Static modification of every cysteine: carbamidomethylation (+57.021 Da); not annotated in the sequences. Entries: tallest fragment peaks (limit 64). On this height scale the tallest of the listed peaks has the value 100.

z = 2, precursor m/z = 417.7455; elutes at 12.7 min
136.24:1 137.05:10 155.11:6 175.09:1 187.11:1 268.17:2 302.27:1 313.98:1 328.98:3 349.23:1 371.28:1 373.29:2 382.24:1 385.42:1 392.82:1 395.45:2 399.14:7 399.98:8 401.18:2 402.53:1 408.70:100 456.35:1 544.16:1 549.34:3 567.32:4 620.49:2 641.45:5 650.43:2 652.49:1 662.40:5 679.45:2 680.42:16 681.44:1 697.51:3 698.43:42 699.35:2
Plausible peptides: {"K(+8)GGQGMIK(+8)": "confident, 99%"}
Elemental formula: C22[13C]12H63N7[15N]4O10S | Mass error: +0.0 ppm | Matched intensity: 78% | Taxon: Staphylococcus aureus | Observed mass: 833.476 Da
Annotation: 137.05 y1-18; 155.11 y1; 268.17 y2; 408.70 p-18^2+; 549.34 b6-18; 641.45 y6; 662.40 b7-18; 680.42 b7; 698.43 y7; 699.35 y7 isotope

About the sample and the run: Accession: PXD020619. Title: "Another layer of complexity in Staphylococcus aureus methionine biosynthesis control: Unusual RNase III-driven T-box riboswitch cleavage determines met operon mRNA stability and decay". The sample derives from Staphylococcus aureus subsp. aureus str. Newman. Enzyme: trypsin. Spectra were acquired by CID fragmentation. The fragment scans are low resolution (about ±0.5 m/z).